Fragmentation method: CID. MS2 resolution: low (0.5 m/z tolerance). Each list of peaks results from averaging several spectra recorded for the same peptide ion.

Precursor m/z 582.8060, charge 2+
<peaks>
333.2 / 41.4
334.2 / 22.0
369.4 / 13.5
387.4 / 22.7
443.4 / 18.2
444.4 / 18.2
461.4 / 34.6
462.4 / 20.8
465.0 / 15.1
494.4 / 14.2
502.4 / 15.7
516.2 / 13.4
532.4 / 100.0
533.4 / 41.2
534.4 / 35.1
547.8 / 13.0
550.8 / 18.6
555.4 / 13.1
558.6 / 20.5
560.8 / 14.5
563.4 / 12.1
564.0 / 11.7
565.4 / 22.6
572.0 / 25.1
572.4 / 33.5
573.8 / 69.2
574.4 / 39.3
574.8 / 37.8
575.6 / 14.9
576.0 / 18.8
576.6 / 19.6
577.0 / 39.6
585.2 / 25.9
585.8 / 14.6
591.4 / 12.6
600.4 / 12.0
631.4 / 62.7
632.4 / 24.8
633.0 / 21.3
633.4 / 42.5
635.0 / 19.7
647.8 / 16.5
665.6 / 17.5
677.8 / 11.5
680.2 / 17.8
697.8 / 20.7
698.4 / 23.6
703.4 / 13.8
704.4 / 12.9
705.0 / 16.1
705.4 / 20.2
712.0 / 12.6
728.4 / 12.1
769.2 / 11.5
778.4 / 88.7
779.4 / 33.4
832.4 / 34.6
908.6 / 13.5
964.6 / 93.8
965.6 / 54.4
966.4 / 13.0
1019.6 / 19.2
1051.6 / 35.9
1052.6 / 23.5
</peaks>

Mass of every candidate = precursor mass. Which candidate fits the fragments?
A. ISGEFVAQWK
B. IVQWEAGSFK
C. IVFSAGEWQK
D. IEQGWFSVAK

Answer: A (ISGEFVAQWK).

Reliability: 99%
Marked peaks: y2 at 333.2, y3 at 461.4, y4 at 532.4, y5 at 631.4, y6 at 778.4, y8 at 964.6, y9 at 1051.6, b4 at 387.4, b6 at 633.4, b8 at 832.4, y3-H2O at 443.4, parent-H2O++ at 573.8, y4 isotope at 533.4, y5 isotope at 632.4, y6 isotope at 779.4, y8 isotope at 965.6, y9 isotope at 1052.6